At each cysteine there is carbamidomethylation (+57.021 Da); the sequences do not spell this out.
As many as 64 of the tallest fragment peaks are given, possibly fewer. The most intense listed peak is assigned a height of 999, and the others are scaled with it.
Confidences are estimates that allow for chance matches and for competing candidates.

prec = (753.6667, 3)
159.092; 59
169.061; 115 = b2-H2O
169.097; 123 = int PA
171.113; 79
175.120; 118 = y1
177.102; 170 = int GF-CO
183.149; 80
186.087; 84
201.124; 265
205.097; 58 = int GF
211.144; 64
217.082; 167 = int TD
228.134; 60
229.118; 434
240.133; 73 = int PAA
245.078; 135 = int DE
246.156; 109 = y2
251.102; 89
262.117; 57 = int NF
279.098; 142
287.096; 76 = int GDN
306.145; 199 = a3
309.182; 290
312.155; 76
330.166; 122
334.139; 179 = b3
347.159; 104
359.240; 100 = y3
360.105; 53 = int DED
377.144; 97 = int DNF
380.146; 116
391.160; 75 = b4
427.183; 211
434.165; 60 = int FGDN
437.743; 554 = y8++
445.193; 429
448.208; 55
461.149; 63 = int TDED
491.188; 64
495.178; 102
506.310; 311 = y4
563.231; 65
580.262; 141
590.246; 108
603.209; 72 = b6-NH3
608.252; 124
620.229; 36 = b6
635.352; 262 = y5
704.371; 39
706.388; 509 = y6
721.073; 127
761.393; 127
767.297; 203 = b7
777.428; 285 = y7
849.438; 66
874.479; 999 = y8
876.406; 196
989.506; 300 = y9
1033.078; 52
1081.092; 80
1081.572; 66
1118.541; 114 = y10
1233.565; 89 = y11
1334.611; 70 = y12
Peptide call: (ac)-SGFGDNFGTTDEDPAAEFLAR - 0.99
Theoretical neutral mass: 2257.9764 Da
Mass error: +0.8 ppm
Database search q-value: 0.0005
Organism: Psylliodes chrysocephalus
Residues whose order the peaks leave open: S1-F3, D5-N6, G8-T9

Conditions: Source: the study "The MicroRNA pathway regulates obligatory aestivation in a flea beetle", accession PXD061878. The sample material stems from Psylliodes chrysocephalus. The protease used was trypsin. The measurements used Q Exactive as the mass spectrometer and HCD for fragmentation.